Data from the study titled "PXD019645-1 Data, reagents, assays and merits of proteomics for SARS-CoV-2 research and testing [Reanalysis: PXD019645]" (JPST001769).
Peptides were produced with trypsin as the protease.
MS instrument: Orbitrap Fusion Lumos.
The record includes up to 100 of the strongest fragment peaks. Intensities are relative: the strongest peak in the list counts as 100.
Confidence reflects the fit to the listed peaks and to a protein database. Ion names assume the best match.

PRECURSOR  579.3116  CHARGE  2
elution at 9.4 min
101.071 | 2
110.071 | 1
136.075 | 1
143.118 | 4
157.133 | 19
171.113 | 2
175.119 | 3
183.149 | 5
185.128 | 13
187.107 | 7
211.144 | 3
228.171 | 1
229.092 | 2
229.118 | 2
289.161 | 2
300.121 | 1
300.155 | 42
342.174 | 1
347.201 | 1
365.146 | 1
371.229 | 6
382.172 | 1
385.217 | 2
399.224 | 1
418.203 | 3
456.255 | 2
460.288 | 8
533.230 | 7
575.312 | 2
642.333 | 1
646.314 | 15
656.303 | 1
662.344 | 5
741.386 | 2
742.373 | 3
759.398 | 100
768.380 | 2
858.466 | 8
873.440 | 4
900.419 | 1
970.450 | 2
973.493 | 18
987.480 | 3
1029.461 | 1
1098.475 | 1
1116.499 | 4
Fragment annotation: 175.119: y1 +R; 347.201: y3 +TA; 460.288: y4 +I; 575.312: y5 +D; 662.344: y6 +S; 759.398: y7 +P; 858.466: y8 +V; 973.493: y9 +D; 185.128: b2 +AL; 300.155: b3 +D; 399.224: b4 +V; 741.386: y7-H2O; 742.373: y7-NH3; 157.133: a2; 371.229: a4; 229.118: int(LD); 300.121: int(PSD)
Leading candidate: ALDVPSDITAR (0.99)
Error: -0.1 ppm
Explained intensity: 74%
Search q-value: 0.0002
Observed mass: 1156.609 Da
Order not shown by the fragments: A1-L2, T9-A10